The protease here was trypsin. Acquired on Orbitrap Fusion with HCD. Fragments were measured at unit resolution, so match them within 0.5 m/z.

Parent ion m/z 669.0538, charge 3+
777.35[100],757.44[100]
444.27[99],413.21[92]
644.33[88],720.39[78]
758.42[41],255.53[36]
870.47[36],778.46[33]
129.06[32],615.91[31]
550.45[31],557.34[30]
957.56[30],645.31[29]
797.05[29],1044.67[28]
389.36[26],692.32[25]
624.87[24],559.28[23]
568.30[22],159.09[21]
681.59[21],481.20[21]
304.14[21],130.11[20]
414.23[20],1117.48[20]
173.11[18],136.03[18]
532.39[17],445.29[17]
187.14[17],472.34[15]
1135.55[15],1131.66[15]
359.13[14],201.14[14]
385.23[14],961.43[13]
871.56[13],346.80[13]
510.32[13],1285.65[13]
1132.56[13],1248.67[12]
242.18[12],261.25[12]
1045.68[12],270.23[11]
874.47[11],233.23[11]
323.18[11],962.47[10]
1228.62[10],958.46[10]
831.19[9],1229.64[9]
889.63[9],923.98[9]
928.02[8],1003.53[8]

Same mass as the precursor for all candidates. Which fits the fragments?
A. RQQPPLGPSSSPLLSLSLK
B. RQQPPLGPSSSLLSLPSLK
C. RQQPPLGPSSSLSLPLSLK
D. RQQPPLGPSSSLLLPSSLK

Final answer: B, RQQPPLGPSSSLLSLPSLK. Totals of matched b and y ions: 21 for A, 29 for B, 25 for C and 27 for D.

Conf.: high, 99%
Peak identities: 444.27 = y4, 557.34 = y5, 644.33 = y6, 757.44 = y7, 870.47 = y8, 957.56 = y9, 1044.67 = y10, 1131.66 = y11, 1228.62 = y12, 1285.65 = y13, 797.05 = y16++, 413.21 = b3, 510.32 = b4, 255.53 = b4++, 304.14 = b5++, 720.39 = b6, 777.35 = b7, 389.36 = b7++, 874.47 = b8, 961.43 = b9, 481.20 = b9++, 1135.55 = b11, 568.30 = b11++, 1248.67 = b12, 624.87 = b12++, 681.59 = b13++, 242.18 = y2-H2O, 472.34 = b9-H2O++, 559.28 = b11-H2O++, 615.91 = b12-H2O++, 385.23 = a3, 129.06 = a1 or y1-H2O, 414.23 = b3 iso1, 445.29 = y4 iso1, 645.31 = y6 iso1, 758.42 = y7 iso1, 778.46 = b7 iso1, 871.56 = y8 iso1, 958.46 = y9 iso1, 962.47 = b9 iso1, 1045.68 = y10 iso1, 1132.56 = y11 iso1, 1229.64 = y12 iso1